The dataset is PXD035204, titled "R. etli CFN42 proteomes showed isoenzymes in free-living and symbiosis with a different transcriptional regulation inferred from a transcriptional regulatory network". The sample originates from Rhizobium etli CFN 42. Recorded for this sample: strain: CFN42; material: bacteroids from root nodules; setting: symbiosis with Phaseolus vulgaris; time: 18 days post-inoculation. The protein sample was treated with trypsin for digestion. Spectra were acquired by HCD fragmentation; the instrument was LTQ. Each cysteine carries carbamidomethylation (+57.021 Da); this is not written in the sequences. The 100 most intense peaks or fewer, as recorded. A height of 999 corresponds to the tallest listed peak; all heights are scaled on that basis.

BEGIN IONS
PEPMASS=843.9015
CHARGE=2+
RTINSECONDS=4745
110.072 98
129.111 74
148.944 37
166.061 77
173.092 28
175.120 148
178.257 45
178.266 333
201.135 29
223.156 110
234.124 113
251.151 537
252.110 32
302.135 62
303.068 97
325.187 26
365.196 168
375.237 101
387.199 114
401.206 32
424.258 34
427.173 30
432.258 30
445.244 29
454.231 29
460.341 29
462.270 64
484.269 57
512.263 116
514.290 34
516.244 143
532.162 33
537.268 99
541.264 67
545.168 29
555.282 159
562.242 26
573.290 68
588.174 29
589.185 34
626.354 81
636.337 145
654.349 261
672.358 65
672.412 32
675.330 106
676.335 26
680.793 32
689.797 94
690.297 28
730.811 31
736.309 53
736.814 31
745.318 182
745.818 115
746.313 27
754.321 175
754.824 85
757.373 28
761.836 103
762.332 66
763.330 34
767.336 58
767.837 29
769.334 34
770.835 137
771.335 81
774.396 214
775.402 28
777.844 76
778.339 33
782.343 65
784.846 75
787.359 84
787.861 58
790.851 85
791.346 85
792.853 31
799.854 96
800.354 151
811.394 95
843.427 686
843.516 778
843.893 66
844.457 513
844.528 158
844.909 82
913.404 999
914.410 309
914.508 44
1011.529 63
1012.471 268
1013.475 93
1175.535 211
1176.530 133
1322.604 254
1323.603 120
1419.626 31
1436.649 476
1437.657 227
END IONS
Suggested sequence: LHNFYVPAGGDEPDR (0.99)
Elemental formula: C75H107N21O24
Theoretical neutral mass: 1685.7798 Da
Error: +5.1 ppm
Share of listed intensity explained: 44%
Protein's organism: Rhizobium etli
Residues whose order the peaks leave open: P7-A8, G9-D11, P13-D14
Fragment annotation:
imm H 110.072
y_1 175.120
a_2 223.156
b_2 251.151
int HN 252.110
int VPAG 325.187
b_3 365.196
y_3 387.199
a_4 484.269
b_4 512.263
y_4 516.244
int HNFY 562.242
b_5 675.330
b_5 iso1 676.335
y_7 745.318
b_6-NH3 757.373
b_6 774.396
b_6 iso1 775.402
y_14²⁺ 787.359
y_14²⁺ iso1 787.861
y_9 913.404
y_9 iso1 914.410
y_10 1012.471
y_10 iso1 1013.475
y_11 1175.535
y_11 iso1 1176.530
y_12 1322.604
y_12 iso1 1323.603
y_13-NH3 1419.626
y_13 1436.649
y_13 iso1 1437.657